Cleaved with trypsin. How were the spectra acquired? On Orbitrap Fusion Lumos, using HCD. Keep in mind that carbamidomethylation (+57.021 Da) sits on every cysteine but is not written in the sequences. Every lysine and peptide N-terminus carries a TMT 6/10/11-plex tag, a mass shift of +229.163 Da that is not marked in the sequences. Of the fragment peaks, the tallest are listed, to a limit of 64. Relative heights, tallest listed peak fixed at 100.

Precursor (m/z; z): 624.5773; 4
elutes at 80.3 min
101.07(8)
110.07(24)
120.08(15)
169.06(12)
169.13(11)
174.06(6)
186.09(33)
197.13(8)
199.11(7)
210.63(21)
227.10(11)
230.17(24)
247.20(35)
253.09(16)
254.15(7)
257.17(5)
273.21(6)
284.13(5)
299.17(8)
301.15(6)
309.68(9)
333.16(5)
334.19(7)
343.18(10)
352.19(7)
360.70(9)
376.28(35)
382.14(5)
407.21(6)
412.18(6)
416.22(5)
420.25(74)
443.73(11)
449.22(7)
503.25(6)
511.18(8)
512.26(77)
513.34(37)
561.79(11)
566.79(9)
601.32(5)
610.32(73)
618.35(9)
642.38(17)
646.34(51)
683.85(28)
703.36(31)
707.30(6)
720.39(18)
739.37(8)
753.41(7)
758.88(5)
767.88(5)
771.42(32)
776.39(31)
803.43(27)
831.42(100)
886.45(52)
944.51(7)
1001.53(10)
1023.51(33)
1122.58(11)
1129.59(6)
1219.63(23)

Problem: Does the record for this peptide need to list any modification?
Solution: The answer is yes: oxidation to kynurenine on W1.

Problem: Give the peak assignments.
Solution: 376.28 is y1 +K, 513.34 is y2 +H, 257.17 is y2(2+), 642.38 is y3 +E, 771.42 is y4 +E, 886.45 is y5 +D, 443.73 is y5(2+), 1023.51 is y6 +H, 512.26 is y6(2+), 1122.58 is y7 +V, 561.79 is y7(2+), 1219.63 is y8 +P, 610.32 is y8(2+), 407.21 is y8(3+), 683.85 is y9(2+) +F, 776.39 is y11(2+) +GQ, 420.25 is b1 +W[+3.9949], 646.34 is b3 +PE, 703.36 is b4 +G, 831.42 is b5 +Q, 944.51 is b6 +I, 1001.53 is b7 +G, 1129.59 is b8 +Q, 753.41 is y4-H2O, 503.25 is y6-H2O(2+), 601.32 is y8-H2O(2+), 739.37 is y10-NH3(2+), 767.88 is y11-NH3(2+), 618.35 is a3, 803.43 is a5, 169.13 is internal-PV-CO, 186.09 is internal-GQ, 197.13 is internal-PV, 199.11 is internal-PE-CO, 227.10 is internal-PE, 253.09 is internal-HD, 284.13 is internal-PEG, 299.17 is internal-GQI, 333.16 is internal-GQF, 334.19 is internal-PVH, 382.14 is internal-HDE, 412.18 is internal-PEGQ, 449.22 is internal-PVHD, 511.18 is internal-HDEE, 707.30 is internal-PVHDEE, 101.07 is immonium Q, 110.07 is immonium H, 120.08 is immonium F, 230.17 is whole tag

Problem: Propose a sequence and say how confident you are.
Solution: W[+3.9949]PEGQIGQFPVHDEEHK (probable, 90%)

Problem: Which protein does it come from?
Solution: Uroporphyrinogen decarboxylase (URO-D) domain-containing protein (Dhaf_4610, B8FXL0), residues 55 to 71.

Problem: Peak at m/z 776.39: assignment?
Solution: m/z 776.39 is identified as y11(2+), representing the last 11 residues (GQFPVHDEEHK), charge 2+.

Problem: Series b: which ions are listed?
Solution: b1, b3, b4, b5, b6, b7 and b8.

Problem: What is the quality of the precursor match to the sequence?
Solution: A theoretical m/z of 624.5734 puts the error at +6.2 ppm.